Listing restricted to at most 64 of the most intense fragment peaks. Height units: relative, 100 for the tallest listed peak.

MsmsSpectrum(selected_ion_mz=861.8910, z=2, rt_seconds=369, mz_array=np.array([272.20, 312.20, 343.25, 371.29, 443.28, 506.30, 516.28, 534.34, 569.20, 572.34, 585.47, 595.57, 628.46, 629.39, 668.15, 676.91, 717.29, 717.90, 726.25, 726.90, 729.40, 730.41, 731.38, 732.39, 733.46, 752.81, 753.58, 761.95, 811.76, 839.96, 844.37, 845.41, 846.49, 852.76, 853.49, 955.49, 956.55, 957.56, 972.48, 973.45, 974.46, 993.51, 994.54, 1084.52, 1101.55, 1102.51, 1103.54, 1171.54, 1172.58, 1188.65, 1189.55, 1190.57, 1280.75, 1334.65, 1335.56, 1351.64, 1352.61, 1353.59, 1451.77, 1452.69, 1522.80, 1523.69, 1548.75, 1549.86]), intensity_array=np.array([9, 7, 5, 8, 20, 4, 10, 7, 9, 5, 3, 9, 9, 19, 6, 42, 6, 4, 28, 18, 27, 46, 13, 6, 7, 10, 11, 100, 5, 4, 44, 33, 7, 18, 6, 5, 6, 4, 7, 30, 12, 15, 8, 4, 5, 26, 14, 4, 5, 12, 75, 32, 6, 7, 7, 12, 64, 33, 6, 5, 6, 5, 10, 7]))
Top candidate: TVAVYSEQDTGQ(deam)MHR
Chance of being right: 0.95
Formula: C71H111N21O27S; Precursor mass error: -0.3 ppm; Bonds covered: 13 of 14
Labelled peaks: 272.20 (b3) | 312.20 (y2) | 343.25 (a4) | 371.29 (b4) | 443.28 (y3) | 506.30 (a5) | 516.28 (b5-H2O) | 534.34 (b5) | 572.34 (y4) | 595.57 (y10++) | 629.39 (y5) | 676.91 (y11++) | 726.25 (y12++) | 730.41 (y6) | 731.38 (y6 isotope) | 761.95 (y13++) | 845.41 (y7) | 846.49 (y7 isotope) | 852.76 (parent-H2O++) | 955.49 (y8-H2O) | 956.55 (y8-NH3) | 957.56 (y8-NH3 isotope) | 973.45 (y8) | 974.46 (y8 isotope) | 993.51 (b9) | 994.54 (b9 isotope) | 1084.52 (y9-H2O) | 1102.51 (y9) | 1103.54 (y9 isotope) | 1171.54 (y10-H2O) | 1172.58 (y10-NH3) | 1189.55 (y10) | 1190.57 (y10 isotope) | 1280.75 (b12) | 1334.65 (y11-H2O) | 1335.56 (y11-NH3) | 1352.61 (y11) | 1353.59 (y11 isotope) | 1451.77 (y12) | 1452.69 (y12 isotope) | 1522.80 (y13) | 1523.69 (y13 isotope) | 1548.75 (b14) | 1549.86 (b14 isotope)

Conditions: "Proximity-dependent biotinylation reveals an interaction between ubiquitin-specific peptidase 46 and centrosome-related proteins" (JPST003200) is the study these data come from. The sample was prepared from Mus musculus. Conditions of this sample: strain: Neuro2a; material: cells; treatment: biotin; extract: streptavidin pull-down, SDS-PAGE gel slice, in-gel trypsin digest; method: nanoLC C18, LTQ-Orbitrap Velos Pro, data-dependent CID. The peptides come from proteins digested with trypsin. Expect fragment mass errors of up to 0.5 m/z.